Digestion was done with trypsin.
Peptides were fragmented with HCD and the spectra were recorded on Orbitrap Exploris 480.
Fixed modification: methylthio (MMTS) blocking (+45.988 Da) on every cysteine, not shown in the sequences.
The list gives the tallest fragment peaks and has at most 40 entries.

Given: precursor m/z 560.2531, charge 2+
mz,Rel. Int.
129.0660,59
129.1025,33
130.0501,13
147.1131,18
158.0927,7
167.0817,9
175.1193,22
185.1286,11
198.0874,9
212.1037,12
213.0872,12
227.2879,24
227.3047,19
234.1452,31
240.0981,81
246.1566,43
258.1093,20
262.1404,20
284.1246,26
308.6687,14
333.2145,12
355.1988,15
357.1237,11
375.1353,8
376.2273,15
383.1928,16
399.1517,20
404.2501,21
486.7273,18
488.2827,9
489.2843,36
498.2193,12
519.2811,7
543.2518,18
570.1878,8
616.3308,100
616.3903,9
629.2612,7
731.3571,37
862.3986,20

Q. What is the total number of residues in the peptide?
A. The peptide is 10 residues long.

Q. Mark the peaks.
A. 147.1131 is y1 +K, 234.1452 is y2 +S, 333.2145 is y3 +V, 404.2501 is y4 +A, 519.2811 is y5 +D, 616.3308 is y6 +P, 308.6687 is y6++, 731.3571 is y7 +D, 862.3986 is y8 +M, 130.0501 is b1 +(+42.01)-S, 258.1093 is b2 +Q, 129.1025 is y1-H2O, 486.7273 is y9-H2O++, 240.0981 is b2-H2O, 213.0872 is internal DP, 284.1246 is internal PDA, 375.1353 is internal QMD, 383.1928 is internal PDAV, 399.1517 is internal DPDA

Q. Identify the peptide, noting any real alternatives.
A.
- (+42.01)-SQMDPDAVSK [0.99]